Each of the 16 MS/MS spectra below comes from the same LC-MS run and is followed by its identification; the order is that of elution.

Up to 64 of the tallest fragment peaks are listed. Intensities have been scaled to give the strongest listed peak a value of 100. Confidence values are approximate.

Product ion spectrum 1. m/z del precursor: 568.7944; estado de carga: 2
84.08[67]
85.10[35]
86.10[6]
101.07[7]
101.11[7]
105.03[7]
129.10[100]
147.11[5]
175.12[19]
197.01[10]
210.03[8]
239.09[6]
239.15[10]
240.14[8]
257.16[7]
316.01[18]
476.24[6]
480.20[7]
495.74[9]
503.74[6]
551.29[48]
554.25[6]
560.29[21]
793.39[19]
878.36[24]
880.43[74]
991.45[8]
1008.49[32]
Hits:
  KQSGGTGQFAR | fairly high
Precursor error: +0.7 ppm
Ions assigned: 175.12 (y1) | 880.43 (y9) | 1008.49 (y10) | 257.16 (b2) | 991.45 (y10-17) | 495.74 (y10-18(2+)) | 239.15 (b2-18) | 240.14 (b2-17) | 101.11 (a1) | 560.29 (p-17(2+)) | 84.08 (Imm-K-17) | 101.07 (Imm-Q)

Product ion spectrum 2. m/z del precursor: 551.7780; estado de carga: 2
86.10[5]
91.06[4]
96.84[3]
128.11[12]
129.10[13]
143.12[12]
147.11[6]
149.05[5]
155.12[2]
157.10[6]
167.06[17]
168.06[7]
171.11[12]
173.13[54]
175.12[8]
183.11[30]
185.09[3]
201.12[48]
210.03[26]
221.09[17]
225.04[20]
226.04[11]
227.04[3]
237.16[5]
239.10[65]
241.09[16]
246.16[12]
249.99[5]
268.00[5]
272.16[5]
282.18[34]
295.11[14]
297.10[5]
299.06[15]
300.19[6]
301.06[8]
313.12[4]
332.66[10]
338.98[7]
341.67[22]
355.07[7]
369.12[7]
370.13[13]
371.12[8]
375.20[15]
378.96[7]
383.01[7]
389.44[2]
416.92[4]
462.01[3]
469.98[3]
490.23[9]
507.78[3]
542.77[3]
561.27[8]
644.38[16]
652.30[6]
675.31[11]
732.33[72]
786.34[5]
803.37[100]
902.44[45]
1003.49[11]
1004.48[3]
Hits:
  VTVAGNADEAR | high
Precursor error: -0.0 ppm
Ions assigned: 175.12 (y1) | 246.16 (y2) | 375.20 (y3) | 490.23 (y4) | 561.27 (y5) | 675.31 (y6) | 732.33 (y7) | 803.37 (y8) | 902.44 (y9) | 1003.49 (y10) | 201.12 (b2) | 300.19 (b3) | 786.34 (y8-17) | 183.11 (b2-18) | 282.18 (b3-18) | 173.13 (a2) | 542.77 (p-18(2+)) | 143.12 (VA-28 internal) | 171.11 (VA internal) | 272.16 (TVA internal)

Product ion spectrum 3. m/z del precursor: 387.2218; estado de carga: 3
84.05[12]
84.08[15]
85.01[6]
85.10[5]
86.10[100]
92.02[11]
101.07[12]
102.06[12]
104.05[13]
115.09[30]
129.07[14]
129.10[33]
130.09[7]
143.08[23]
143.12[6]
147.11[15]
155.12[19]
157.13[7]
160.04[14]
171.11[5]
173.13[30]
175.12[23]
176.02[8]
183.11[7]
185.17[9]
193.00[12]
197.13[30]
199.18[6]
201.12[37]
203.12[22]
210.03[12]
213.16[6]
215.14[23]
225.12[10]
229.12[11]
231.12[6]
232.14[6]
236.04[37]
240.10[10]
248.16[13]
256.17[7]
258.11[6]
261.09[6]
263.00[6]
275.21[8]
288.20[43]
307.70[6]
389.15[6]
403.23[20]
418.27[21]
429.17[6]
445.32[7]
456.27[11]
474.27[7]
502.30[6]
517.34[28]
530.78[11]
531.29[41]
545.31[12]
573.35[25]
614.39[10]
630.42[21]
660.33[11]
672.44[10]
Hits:
  VMEQVGAGIKK | fairly high
  VMEQVGAGLKK | very low
The sequence fits with Ile and with Leu.
Precursor error: +0.4 ppm
Ions assigned (first sequence): 147.11 (y1) | 275.21 (y2) | 445.32 (y4) | 672.44 (y7) | 231.12 (b2) | 129.10 (y1-18) | 130.09 (y1-17) | 456.27 (y9-18(2+)) | 203.12 (a2) | 84.05 (Imm-E-18) | 84.08 (Imm-K-17) | 86.10 (Imm-L/I) | 101.07 (Imm-Q) | 102.06 (Imm-E) | 104.05 (Imm-M)

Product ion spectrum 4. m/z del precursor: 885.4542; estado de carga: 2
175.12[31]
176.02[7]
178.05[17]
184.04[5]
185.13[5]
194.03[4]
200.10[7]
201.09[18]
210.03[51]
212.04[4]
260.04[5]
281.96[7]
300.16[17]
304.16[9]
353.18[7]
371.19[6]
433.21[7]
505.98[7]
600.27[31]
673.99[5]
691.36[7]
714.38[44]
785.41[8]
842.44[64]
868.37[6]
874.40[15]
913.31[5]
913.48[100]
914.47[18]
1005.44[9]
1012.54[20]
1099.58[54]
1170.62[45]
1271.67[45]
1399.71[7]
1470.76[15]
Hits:
  EAVAQTASVAGAPAIEER | high
Precursor error: -1.0 ppm
Ions assigned: 175.12 (y1) | 304.16 (y2) | 433.21 (y3) | 714.38 (y6) | 785.41 (y7) | 842.44 (y8) | 913.48 (y9) | 1012.54 (y10) | 1099.58 (y11) | 1170.62 (y12) | 1271.67 (y13) | 1399.71 (y14) | 1470.76 (y15) | 201.09 (b2) | 300.16 (b3) | 371.19 (b4) | 691.36 (y14-18(2+)) | 353.18 (b4-18) | 185.13 (AI internal) | 200.10 (AQ internal)

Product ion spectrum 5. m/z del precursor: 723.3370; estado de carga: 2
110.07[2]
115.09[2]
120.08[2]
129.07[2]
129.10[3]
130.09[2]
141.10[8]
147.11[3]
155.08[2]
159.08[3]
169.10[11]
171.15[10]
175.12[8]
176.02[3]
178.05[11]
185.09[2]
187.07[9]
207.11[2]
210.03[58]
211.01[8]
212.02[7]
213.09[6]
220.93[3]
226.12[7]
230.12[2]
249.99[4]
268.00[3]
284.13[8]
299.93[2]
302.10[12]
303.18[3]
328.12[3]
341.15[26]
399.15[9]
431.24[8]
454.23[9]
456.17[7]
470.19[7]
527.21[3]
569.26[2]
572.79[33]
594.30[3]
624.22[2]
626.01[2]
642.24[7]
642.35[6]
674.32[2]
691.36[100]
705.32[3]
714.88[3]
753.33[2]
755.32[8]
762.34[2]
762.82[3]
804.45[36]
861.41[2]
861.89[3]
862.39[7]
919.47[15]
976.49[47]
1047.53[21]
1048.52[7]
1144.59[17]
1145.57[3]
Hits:
  ADDPAGDLPYGAQR | high
Precursor error: +0.8 ppm
Ions assigned: 175.12 (y1) | 303.18 (y2) | 431.24 (y4) | 594.30 (y5) | 691.36 (y6) | 804.45 (y7) | 919.47 (y8) | 976.49 (y9) | 1047.53 (y10) | 1144.59 (y11) | 572.79 (y11(2+)) | 187.07 (b2) | 302.10 (b3) | 399.15 (b4) | 470.19 (b5) | 527.21 (b6) | 642.24 (b7) | 755.32 (b8) | 159.08 (a2) | 129.07 (AG internal) | 141.10 (PA-28 internal) | 169.10 (PA internal) | 185.09 (DP-28 internal) | 213.09 (DP internal) | 226.12 (PAG internal) | 284.13 (DPA internal) | 328.12 (DDP internal) | 341.15 (DPAG internal) | 454.23 (PAGDL internal)

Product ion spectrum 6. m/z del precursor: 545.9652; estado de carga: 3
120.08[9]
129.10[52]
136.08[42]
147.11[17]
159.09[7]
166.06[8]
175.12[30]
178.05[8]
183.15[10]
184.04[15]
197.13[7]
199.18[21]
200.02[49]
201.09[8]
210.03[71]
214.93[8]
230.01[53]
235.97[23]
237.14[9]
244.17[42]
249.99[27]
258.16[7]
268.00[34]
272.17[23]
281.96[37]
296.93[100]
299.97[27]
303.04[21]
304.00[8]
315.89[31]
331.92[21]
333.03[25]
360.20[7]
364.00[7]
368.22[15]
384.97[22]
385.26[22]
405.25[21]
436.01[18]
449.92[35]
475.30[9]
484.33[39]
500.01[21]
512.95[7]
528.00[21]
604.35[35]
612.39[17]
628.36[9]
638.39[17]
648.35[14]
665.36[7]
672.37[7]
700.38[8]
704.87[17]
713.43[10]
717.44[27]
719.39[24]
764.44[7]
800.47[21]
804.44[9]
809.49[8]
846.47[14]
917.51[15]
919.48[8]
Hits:
  VHGSPLGAAEIEATRK | fairly high
Precursor error: -0.2 ppm
Ions assigned: 147.11 (y1) | 475.30 (y4) | 604.35 (y5) | 717.44 (y6) | 846.47 (y7) | 917.51 (y8) | 628.36 (y12(2+)) | 700.38 (y14(2+)) | 512.95 (y15(3+)) | 237.14 (b2) | 648.35 (b7) | 719.39 (b8) | 360.20 (b8(2+)) | 919.48 (b10) | 129.10 (y1-18)

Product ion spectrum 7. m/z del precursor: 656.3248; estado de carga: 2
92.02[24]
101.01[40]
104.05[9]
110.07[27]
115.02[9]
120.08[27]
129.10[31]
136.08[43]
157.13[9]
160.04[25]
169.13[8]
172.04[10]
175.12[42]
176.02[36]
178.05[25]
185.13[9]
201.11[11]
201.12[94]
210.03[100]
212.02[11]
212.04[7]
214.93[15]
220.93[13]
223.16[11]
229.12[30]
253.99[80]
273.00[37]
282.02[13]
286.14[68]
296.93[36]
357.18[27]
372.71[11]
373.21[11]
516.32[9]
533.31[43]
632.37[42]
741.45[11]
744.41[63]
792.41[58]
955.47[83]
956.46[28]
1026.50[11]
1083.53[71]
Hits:
  DIGAYC(+57.02)VSLSAR | high
Precursor error: +4.7 ppm
Ions assigned: 175.12 (y1) | 533.31 (y5) | 632.37 (y6) | 792.41 (y7) | 955.47 (y8) | 1026.50 (y9) | 1083.53 (y10) | 229.12 (b2) | 286.14 (b3) | 357.18 (b4) | 201.12 (a2) | 136.08 (Imm-Y)

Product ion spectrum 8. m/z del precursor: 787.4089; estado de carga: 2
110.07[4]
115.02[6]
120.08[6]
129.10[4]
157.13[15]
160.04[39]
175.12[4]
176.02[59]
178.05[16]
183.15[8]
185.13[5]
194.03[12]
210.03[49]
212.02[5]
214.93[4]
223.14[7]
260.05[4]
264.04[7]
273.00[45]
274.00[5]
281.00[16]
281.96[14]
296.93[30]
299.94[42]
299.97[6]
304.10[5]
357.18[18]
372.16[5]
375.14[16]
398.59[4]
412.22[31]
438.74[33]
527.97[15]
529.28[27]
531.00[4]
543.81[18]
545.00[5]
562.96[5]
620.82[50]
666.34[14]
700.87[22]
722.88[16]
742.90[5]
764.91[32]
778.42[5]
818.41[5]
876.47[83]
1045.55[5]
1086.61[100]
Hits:
  AIDGMPIPLHPGAER | high
Precursor error: -3.2 ppm
Ions assigned: 175.12 (y1) | 529.28 (y5) | 666.34 (y6) | 876.47 (y8) | 438.74 (y8(2+)) | 1086.61 (y10) | 543.81 (y10(2+)) | 185.13 (b2) | 357.18 (b4) | 1045.55 (b10) | 742.90 (y14-18(2+)) | 157.13 (a2) | 304.10 (DGM internal) | 110.07 (Imm-H)

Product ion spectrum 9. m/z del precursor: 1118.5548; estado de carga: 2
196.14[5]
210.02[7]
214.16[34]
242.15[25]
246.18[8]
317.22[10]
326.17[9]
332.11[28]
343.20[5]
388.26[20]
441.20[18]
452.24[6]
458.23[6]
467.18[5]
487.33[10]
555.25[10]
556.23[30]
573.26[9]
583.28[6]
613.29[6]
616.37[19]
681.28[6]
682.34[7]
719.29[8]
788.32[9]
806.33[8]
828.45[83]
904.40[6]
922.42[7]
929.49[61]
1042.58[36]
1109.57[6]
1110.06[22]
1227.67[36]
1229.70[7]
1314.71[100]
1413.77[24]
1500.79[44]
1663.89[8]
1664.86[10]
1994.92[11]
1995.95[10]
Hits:
  QITDDYSVSGQITPDEVAAVK | high
Precursor error: +2.0 ppm
Ions assigned: 246.18 (y2) | 317.22 (y3) | 388.26 (y4) | 487.33 (y5) | 616.37 (y6) | 828.45 (y8) | 929.49 (y9) | 1042.58 (y10) | 1227.67 (y12) | 1314.71 (y13) | 1413.77 (y14) | 1500.79 (y15) | 1663.89 (y16) | 242.15 (b2) | 343.20 (b3) | 458.23 (b4) | 573.26 (b5) | 922.42 (b8) | 326.17 (b3-17) | 441.20 (b4-17) | 555.25 (b5-18) | 556.23 (b5-17) | 719.29 (b6-17) | 806.33 (b7-17) | 904.40 (b8-18) | 214.16 (a2) | 1109.57 (p-18(2+)) | 1110.06 (p-17(2+)) | 332.11 (TDD internal) | 583.28 (PDEVAA internal)

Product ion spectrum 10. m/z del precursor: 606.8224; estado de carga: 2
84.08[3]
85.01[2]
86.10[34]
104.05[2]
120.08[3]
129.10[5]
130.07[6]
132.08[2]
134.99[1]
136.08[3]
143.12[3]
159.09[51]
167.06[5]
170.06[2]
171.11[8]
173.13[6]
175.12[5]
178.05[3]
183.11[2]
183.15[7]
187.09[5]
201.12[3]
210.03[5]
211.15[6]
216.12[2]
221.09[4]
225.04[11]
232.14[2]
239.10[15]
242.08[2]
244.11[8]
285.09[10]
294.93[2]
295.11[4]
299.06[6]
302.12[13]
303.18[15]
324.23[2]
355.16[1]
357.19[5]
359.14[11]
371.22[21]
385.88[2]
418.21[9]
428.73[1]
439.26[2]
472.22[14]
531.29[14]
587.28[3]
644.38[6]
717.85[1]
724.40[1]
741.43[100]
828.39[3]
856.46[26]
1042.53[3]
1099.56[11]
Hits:
  LGWDPIIDAGR | high
Precursor error: +0.3 ppm
Ions assigned: 175.12 (y1) | 232.14 (y2) | 303.18 (y3) | 418.21 (y4) | 531.29 (y5) | 644.38 (y6) | 741.43 (y7) | 371.22 (y7(2+)) | 856.46 (y8) | 428.73 (y8(2+)) | 1042.53 (y9) | 1099.56 (y10) | 171.11 (b2) | 357.19 (b3) | 472.22 (b4) | 724.40 (y7-17) | 143.12 (a2) | 183.15 (PI-28 internal) | 211.15 (PI internal) | 216.12 (GW-28 internal) | 244.11 (GW internal) | 302.12 (WD internal) | 324.23 (PII internal) | 359.14 (GWD internal) | 439.26 (DPII internal) | 86.10 (Imm-L/I) | 159.09 (Imm-W)

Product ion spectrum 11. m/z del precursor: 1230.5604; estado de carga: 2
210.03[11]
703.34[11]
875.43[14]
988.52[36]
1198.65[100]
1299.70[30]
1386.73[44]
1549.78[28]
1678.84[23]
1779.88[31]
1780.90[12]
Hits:
  MTDEGFTEYSTPILTASSPEGAR | fairly high
Precursor error: -4.1 ppm
Ions assigned: 703.34 (y7) | 875.43 (y9) | 988.52 (y10) | 1198.65 (y12) | 1299.70 (y13) | 1386.73 (y14) | 1549.78 (y15) | 1678.84 (y16) | 1779.88 (y17)

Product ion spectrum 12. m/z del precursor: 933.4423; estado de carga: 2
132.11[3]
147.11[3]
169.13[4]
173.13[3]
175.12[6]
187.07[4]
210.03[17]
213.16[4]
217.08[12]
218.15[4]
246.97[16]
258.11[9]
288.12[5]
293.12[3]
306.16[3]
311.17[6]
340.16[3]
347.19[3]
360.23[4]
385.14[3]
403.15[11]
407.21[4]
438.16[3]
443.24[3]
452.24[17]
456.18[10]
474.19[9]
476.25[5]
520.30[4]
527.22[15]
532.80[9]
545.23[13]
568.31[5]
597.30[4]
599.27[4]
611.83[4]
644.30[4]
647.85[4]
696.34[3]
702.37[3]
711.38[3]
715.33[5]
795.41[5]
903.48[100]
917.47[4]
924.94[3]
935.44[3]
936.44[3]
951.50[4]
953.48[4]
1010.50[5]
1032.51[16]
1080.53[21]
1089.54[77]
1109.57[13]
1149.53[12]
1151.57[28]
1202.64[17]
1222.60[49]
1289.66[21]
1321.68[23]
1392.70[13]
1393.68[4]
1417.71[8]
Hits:
  SEADAAVAAYEQELAEAK | high
Precursor error: +0.5 ppm
Ions assigned: 147.11 (y1) | 218.15 (y2) | 347.19 (y3) | 917.47 (y8) | 1080.53 (y9) | 1151.57 (y10) | 1222.60 (y11) | 1321.68 (y12) | 1392.70 (y13) | 217.08 (b2) | 288.12 (b3) | 403.15 (b4) | 474.19 (b5) | 545.23 (b6) | 644.30 (b7) | 715.33 (b8) | 385.14 (b4-18) | 456.18 (b5-18) | 527.22 (b6-18) | 924.94 (p-17(2+)) | 258.11 (ADA internal)

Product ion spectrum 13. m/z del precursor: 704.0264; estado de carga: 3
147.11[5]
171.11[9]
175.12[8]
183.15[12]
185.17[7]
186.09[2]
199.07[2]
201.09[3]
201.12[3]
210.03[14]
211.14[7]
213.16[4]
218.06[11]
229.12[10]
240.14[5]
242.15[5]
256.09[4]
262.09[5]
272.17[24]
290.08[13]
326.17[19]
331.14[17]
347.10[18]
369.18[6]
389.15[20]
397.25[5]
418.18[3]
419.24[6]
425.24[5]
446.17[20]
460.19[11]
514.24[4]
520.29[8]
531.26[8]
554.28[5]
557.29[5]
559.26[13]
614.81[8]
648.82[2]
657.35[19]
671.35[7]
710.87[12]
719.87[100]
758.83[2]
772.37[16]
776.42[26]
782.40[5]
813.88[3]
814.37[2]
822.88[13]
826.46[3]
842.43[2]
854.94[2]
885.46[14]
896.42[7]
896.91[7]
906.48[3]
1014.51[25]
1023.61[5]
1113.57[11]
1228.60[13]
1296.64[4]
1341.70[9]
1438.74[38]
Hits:
  IGC(+57.02)EVIPLDIELDHSFPR | high
Precursor error: +0.4 ppm
Ions assigned: 175.12 (y1) | 272.17 (y2) | 419.24 (y3) | 1113.57 (y9) | 557.29 (y9(2+)) | 1228.60 (y10) | 614.81 (y10(2+)) | 671.35 (y11(2+)) | 1438.74 (y12) | 719.87 (y12(2+)) | 776.42 (y13(2+)) | 171.11 (b2) | 331.14 (b3) | 460.19 (b4) | 559.26 (b5) | 710.87 (y12-18(2+)) | 531.26 (a5) | 183.15 (IP-28 internal) | 185.17 (VI-28 internal) | 201.12 (EV-28 internal) | 211.14 (IP internal) | 213.16 (VI internal) | 218.06 (GC(+57.02) internal) | 229.12 (EV internal) | 262.09 (C(+57.02)E-28 internal) | 290.08 (C(+57.02)E internal) | 326.17 (PLD internal) | 347.10 (GC(+57.02)E internal) | 389.15 (C(+57.02)EV internal) | 446.17 (GC(+57.02)EV internal)

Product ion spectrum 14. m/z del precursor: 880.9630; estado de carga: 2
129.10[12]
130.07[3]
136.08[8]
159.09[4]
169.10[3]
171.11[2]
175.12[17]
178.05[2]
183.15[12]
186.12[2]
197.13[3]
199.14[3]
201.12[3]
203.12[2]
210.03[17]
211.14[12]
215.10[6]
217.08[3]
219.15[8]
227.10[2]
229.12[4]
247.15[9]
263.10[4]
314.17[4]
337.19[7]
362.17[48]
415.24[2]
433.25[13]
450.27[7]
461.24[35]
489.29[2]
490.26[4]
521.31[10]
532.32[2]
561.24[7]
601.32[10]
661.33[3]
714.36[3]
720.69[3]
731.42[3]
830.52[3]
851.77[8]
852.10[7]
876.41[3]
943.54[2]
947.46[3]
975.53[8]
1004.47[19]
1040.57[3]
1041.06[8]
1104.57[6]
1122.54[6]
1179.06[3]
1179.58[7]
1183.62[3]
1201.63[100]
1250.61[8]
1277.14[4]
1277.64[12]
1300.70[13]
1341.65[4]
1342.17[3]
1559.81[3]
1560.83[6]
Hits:
  VDFVVPEGMALISIDR | high
Precursor error: -3.6 ppm
Ions assigned: 175.12 (y1) | 490.26 (y4) | 975.53 (y9) | 1104.57 (y10) | 1201.63 (y11) | 601.32 (y11(2+)) | 1300.70 (y12) | 215.10 (b2) | 362.17 (b3) | 461.24 (b4) | 1183.62 (y11-18) | 433.25 (a4) | 197.13 (VP internal) | 199.14 (VV internal) | 201.12 (IS internal) | 219.15 (FV-28 internal) | 227.10 (PE internal) | 229.12 (ID internal) | 247.15 (FV internal) | 263.10 (DF internal)

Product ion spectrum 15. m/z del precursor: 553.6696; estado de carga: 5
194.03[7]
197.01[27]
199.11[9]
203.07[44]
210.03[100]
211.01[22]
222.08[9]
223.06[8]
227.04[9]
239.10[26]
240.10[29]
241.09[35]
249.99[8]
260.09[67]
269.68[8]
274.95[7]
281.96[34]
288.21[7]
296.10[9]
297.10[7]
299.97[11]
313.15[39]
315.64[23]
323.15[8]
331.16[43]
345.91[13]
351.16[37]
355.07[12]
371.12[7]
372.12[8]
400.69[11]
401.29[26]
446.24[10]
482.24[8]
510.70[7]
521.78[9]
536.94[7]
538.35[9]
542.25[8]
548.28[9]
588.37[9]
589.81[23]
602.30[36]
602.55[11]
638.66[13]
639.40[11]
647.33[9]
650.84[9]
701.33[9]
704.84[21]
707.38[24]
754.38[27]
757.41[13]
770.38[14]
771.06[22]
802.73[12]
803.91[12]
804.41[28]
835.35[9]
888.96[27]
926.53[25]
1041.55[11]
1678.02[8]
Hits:
  SDGVPTYMHAVVVDDHDMGVTHIIR | high
Precursor error: +0.3 ppm
Ions assigned: 288.21 (y2) | 401.29 (y3) | 538.35 (y4) | 269.68 (y4(2+)) | 639.40 (y5) | 926.53 (y8) | 1041.55 (y9) | 589.81 (y10(2+)) | 647.33 (y11(2+)) | 704.84 (y12(2+)) | 754.38 (y13(2+)) | 803.91 (y14(2+)) | 888.96 (y16(2+)) | 638.66 (y17(3+)) | 770.38 (y20(3+)) | 802.73 (y21(3+)) | 203.07 (b2) | 260.09 (b3)

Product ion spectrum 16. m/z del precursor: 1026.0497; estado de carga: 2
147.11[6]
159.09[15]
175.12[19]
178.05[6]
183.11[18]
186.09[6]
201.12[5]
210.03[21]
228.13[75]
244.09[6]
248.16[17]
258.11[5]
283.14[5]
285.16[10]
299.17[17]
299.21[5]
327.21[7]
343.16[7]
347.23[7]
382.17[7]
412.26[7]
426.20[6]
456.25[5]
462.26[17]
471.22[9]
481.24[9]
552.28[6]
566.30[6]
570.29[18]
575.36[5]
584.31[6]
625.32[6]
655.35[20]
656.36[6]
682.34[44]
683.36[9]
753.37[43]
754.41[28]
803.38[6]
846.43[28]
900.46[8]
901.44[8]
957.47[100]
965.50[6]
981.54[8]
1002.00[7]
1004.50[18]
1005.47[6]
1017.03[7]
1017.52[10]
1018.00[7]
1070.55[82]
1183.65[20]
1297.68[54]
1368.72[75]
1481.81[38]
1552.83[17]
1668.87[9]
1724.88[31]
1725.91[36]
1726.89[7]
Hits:
  GAVVGDALANILGFAGYDVTK | fairly high
Precursor error: +5.5 ppm
Ions assigned: 147.11 (y1) | 248.16 (y2) | 347.23 (y3) | 462.26 (y4) | 625.32 (y5) | 682.34 (y6) | 753.37 (y7) | 900.46 (y8) | 957.47 (y9) | 1070.55 (y10) | 1183.65 (y11) | 1297.68 (y12) | 1368.72 (y13) | 1481.81 (y14) | 1552.83 (y15) | 1724.88 (y17) | 228.13 (b3) | 327.21 (b4) | 570.29 (b7) | 683.36 (b8) | 754.41 (b9) | 981.54 (b11) | 481.24 (b6-18) | 552.28 (b7-18) | 299.21 (a4) | 1017.03 (p-18(2+)) | 1017.52 (p-17(2+)) | 183.11 (VT-18 internal) | 186.09 (AN internal) | 201.12 (VT internal) | 244.09 (GDA internal) | 299.17 (LAN internal) | 343.16 (VGDA internal) | 412.26 (LANI internal)

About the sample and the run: Cleaved with trypsin. Analysis was carried out on Q Exactive.